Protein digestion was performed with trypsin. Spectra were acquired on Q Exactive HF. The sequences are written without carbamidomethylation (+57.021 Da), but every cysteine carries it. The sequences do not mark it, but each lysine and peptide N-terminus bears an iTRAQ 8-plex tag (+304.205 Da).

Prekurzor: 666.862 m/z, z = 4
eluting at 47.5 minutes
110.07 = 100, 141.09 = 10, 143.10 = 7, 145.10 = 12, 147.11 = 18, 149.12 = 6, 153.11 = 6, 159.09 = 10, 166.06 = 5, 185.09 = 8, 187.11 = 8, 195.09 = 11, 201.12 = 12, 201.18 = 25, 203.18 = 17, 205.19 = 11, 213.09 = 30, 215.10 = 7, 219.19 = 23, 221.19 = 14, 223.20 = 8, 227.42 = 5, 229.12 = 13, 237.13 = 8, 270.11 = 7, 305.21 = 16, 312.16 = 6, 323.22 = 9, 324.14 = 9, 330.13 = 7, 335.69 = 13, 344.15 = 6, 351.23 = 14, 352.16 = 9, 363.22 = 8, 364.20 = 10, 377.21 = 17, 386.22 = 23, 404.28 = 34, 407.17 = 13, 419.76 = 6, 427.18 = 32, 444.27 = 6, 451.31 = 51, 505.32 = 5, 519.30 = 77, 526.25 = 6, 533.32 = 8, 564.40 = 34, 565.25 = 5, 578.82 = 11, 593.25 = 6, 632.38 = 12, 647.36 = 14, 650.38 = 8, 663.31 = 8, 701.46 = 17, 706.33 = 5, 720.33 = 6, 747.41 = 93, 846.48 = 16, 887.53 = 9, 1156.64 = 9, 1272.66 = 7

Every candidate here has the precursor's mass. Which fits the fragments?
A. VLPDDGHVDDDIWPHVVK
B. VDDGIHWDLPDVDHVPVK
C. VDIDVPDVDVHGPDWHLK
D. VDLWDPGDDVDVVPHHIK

The answer is C, VDIDVPDVDVHGPDWHLK.

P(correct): 99%
Explained peaks:
mz,ion
451.31,y1
564.40,y2
701.46,y3
351.23,y3²⁺
887.53,y4
444.27,y4²⁺
1156.64,y7
578.82,y7²⁺
386.22,y7³⁺
647.36,y8²⁺
404.28,b1
519.30,b2
632.38,b3
747.41,b4
846.48,b5
1272.66,b9
185.09,int PD-CO
187.11,int DV-CO
195.09,int HG
201.12,int DI-CO
213.09,int PD
215.10,int DV
229.12,int DI
237.13,int VH
270.11,int GPD
324.14,int WH
344.15,int DID
352.16,int DVH
427.18,int DVPD
526.25,int PDVDV
663.31,int PDVDVH
110.07,immonium H
159.09,immonium W